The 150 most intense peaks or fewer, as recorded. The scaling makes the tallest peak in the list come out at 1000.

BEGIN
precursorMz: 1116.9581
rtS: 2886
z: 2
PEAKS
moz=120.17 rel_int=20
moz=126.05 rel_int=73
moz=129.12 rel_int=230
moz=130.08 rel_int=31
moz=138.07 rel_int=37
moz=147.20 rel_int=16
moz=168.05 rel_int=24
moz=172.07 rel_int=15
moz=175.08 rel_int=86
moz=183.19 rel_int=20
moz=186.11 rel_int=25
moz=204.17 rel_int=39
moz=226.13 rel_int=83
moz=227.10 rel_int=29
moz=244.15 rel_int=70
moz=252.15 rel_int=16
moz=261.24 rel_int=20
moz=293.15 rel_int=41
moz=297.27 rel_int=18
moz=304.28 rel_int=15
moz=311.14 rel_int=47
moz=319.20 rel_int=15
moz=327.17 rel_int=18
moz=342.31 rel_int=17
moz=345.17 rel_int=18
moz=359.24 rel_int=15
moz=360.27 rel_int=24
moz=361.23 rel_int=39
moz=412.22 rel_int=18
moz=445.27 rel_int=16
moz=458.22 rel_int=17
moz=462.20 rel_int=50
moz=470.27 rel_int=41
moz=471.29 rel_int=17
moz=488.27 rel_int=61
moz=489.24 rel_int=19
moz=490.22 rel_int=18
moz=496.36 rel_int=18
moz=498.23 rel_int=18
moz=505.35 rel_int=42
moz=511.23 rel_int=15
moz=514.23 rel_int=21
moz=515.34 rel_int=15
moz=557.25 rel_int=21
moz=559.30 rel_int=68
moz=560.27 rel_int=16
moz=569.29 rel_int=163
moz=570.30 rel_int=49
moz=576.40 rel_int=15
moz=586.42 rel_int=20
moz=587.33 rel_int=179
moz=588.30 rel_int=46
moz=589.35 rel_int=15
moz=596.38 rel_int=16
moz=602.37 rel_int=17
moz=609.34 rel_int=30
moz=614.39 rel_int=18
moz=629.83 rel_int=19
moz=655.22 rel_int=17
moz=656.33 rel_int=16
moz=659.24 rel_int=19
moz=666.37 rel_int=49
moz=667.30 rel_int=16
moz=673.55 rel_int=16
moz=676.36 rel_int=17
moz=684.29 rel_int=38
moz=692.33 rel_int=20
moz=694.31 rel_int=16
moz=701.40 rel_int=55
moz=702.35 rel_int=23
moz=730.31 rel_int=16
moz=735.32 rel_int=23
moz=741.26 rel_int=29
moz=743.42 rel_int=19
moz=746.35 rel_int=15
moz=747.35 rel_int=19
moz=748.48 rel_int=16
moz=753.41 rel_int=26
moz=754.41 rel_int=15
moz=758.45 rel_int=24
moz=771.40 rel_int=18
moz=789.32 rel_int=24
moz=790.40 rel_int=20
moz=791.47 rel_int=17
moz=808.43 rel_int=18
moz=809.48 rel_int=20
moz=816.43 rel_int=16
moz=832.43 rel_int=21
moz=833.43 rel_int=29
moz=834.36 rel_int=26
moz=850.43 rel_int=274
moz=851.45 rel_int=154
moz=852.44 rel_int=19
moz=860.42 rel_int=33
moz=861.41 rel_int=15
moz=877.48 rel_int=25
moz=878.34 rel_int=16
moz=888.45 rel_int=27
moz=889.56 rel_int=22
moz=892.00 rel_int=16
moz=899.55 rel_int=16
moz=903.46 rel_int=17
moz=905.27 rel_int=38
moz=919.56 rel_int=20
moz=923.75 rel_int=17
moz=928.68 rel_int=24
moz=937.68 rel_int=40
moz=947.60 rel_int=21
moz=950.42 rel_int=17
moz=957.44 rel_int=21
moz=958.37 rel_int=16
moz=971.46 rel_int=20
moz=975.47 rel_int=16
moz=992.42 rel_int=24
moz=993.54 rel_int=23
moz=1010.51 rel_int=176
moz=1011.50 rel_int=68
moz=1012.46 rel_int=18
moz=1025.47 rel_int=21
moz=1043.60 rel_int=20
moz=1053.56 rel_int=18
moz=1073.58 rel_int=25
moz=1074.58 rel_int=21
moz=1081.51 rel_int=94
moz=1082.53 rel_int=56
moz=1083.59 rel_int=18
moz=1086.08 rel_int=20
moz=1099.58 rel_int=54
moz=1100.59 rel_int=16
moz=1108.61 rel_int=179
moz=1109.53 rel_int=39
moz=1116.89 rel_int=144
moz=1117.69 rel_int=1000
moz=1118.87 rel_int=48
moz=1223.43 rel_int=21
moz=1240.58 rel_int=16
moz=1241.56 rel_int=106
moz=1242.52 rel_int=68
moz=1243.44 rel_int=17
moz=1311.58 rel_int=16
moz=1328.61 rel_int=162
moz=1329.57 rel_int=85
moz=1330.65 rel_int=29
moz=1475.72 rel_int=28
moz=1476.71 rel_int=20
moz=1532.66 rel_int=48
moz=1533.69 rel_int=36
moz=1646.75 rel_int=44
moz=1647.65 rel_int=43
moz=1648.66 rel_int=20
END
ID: C[Pyro-carbamidomethyl]TDKVNGFSC[Carbamidomethyl]AC[Carbamidomethyl]PSGFTGER
How sure: 0.75
Other candidates: another sequence or form (0.25)
Neutral mass: 2231.902 Da
Identified fragments: 850.43 y8 | 587.33 b5 | 1010.51 y9 | 569.29 b5-H2O | 1328.61 y12 | 851.45 y8 13C | 1241.56 y11 | 1081.51 y10 | 175.08 y1 | 1329.57 y12 13C | 559.30 a5 | 1011.50 y9 13C | 1242.52 y11 13C | 488.27 b4 | 1082.53 y10 13C | 701.40 b6 | 462.20 y4 | 666.37 y6 | 1532.66 y14 | 588.30 b5 13C | 1646.75 y15 | 1647.65 y15 13C | 470.27 b4-H2O | 937.68 y17^2 | 361.23 y3 | 684.29 b6-NH3 | 1533.69 y14 13C | 609.34 y5 | 741.26 b7-NH3 | 833.43 y8-NH3 | 1475.72 y13 | 888.45 b8-NH3 | 753.41 y7 | 877.48 a8 | 758.45 b7 | 992.42 b9 | 360.27 b3 | 702.35 b6 13C | 735.32 y7-H2O | 832.43 y8-H2O | 120.17 imm. F | 1476.71 y13 13C | 489.24 b4 13C | 730.31 a7 | 445.27 y4-NH3 | 975.47 b9-NH3 | 667.30 y6 13C | 1311.58 y12-NH3 | 754.41 y7 13C | 304.28 y2

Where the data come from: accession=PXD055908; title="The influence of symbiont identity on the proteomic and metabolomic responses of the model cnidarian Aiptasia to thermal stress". Taxon: Exaiptasia diaphana. Sample conditions: material: host tissue fraction (symbionts removed). The protein sample was treated with trypsin for digestion. Fragmentation by HCD; spectra measured on Orbitrap Fusion Lumos. Expect fragment mass errors of up to 0.5 m/z.